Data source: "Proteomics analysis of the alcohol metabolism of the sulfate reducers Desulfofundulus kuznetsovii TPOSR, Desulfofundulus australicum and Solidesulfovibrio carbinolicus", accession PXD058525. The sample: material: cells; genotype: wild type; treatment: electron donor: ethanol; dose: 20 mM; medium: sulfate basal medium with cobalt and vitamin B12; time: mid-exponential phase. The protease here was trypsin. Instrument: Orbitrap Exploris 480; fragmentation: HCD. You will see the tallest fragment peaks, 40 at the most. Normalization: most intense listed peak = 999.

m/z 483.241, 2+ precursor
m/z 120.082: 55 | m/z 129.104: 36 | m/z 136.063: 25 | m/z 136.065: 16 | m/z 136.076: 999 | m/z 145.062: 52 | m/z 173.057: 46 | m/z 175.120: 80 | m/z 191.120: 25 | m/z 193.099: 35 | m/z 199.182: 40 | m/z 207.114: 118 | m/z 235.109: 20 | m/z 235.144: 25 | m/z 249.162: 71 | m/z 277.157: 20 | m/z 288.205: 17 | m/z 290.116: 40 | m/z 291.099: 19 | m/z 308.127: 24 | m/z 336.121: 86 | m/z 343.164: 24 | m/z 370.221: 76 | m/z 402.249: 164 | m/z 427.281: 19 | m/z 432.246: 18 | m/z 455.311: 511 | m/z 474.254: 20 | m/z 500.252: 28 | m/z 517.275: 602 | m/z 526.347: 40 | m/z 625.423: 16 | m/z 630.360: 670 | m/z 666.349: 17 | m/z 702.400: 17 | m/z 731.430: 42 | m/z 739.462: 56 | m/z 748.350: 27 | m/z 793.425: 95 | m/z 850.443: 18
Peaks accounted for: immonium Y at 136.076 | a2 at 145.062 | b2 at 173.057 | y1 at 175.120 | internal-YI-CO at 249.162 | internal-YI at 277.157 | y2 at 288.205 | a3 at 308.127 | b3 at 336.121 | internal-IDN at 343.164 | y3 at 402.249 | y4-NH3 at 500.252 | y4 at 517.275 | y5 at 630.360 | y6 at 793.425 | y7 at 850.443
Top candidate: DGYIDNIR
How sure: near certain, 99%
Competing matches: n/a
PTMs: none | Molecular formula: C41H64N12O15 | Residues whose order the peaks leave open: none